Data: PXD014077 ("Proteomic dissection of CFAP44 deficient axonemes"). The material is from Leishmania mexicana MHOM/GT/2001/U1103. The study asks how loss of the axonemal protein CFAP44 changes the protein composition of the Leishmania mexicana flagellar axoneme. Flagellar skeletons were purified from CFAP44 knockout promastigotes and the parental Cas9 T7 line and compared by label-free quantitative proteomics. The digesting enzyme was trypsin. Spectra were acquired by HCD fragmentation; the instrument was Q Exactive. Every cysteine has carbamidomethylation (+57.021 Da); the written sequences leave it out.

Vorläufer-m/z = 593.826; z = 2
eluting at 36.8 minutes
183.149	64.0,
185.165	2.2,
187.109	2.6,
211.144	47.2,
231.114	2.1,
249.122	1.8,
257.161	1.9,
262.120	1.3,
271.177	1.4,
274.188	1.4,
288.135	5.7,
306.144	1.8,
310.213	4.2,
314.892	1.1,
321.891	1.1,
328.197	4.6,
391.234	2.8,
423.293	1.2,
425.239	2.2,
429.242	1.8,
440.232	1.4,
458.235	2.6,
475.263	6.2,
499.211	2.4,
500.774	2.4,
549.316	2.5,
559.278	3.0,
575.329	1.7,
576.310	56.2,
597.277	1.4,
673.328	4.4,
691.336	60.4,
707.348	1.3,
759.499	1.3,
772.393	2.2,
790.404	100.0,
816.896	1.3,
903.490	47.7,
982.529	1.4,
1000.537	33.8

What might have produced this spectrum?
- SVPLVDTNSVR (secure, 99%)

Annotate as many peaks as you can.
- internal PL-28, 183.149
- b2, 187.109
- internal PL, 211.144
- y2-17, 257.161
- y2, 274.188
- internal VPL, 310.213
- internal PLVD, 425.239
- y4-17, 458.235
- y4, 475.263
- y9^2, 500.774
- y5-17, 559.278
- y5, 576.310
- y6-18, 673.328
- y6, 691.336
- y7-18, 772.393
- y7, 790.404
- y8, 903.490
- y9-18, 982.529
- y9, 1000.537

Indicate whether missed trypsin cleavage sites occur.
No, none.

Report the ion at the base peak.
Assignment for m/z 790.404: y7, i.e. the last 7 residues (VDTNSVR), charge 1+.

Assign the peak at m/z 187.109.
Assignment for m/z 187.109: b2, i.e. the first 2 residues (SV), charge 1+.

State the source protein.
Uncharacterized protein (LMXM_24_1310, E9AWX3), residues 117 to 127.